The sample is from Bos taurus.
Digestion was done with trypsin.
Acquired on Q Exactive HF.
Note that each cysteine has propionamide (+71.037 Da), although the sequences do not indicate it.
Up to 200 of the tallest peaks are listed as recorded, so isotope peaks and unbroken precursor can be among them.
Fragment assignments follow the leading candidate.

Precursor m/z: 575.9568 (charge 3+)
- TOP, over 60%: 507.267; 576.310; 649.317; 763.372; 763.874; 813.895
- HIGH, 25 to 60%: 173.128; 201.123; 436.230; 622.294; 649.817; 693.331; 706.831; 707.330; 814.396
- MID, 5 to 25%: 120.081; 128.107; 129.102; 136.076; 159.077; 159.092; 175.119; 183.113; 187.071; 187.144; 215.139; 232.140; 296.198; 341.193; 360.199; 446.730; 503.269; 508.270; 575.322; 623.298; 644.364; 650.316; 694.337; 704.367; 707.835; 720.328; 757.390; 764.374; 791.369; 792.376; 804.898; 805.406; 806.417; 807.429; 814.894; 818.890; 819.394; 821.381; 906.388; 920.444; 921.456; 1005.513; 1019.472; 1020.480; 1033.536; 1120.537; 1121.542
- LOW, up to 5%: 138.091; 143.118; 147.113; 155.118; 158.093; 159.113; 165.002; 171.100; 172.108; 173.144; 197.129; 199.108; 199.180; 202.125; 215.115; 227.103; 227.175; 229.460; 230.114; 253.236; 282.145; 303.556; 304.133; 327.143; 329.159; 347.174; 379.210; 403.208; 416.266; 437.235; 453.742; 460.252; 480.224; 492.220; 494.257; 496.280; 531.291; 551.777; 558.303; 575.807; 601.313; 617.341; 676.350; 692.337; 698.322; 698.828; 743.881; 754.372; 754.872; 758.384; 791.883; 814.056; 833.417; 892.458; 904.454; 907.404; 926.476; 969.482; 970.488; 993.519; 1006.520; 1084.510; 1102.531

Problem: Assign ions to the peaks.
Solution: 763.372: y14 2+ | 649.317: y12 2+ | 507.267: y5 | 813.895: y15 2+ | 763.874: y14 2+ isotope | 173.128: a2 | 706.831: y13 2+ | 814.396: y15 2+ isotope | 201.123: b2 | 693.331: y7 | 649.817: y12 2+ isotope | 436.230: y4 | 622.294: y6 | 707.330: y13 2+ isotope | 920.444: b8 | 120.081: immonium F | 764.374: y14 2+ 2nd isotope | 136.076: immonium Y | 175.119: y1 | 508.270: y5 isotope | 187.144: int TI-CO | 650.316: y12 2+ 2nd isotope | 694.337: y7 isotope | 814.894: y15 2+ 2nd isotope | 183.113: b2-H2O | 707.835: y13 2+ 2nd isotope | 623.298: y6 isotope | 757.390: b7 | 1033.536: b9 | 296.198: b3-H2O | 805.406: y15-H2O 2+ isotope | 215.139: int TI | 804.898: y15-H2O 2+ | 232.140: y2 | 187.071: int AD | 159.077: int AD-CO | 754.872: y14-H2O 2+ isotope | 379.210: y3 | 437.235: y4 isotope | 969.482: y9 | 215.115: y2-NH3 | 197.129: int TI-H2O | 754.372: y14-H2O 2+ | 158.093: y1-NH3 | 698.322: y13-NH3 2+ | 970.488: y9 isotope | 892.458: a8 | 492.220: int GRDY | 1084.510: y10 | 698.828: y13-NH3 2+ isotope | 329.159: int DGR | 202.125: b2 isotope

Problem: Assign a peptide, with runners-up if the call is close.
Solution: VTIDGRDYIADAGFGR 0.99

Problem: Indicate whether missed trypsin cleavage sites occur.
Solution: 1 missed: after R6.

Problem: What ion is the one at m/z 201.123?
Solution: At m/z 201.123 the ion is b2, which denotes the first 2 residues (VT), charge 1+.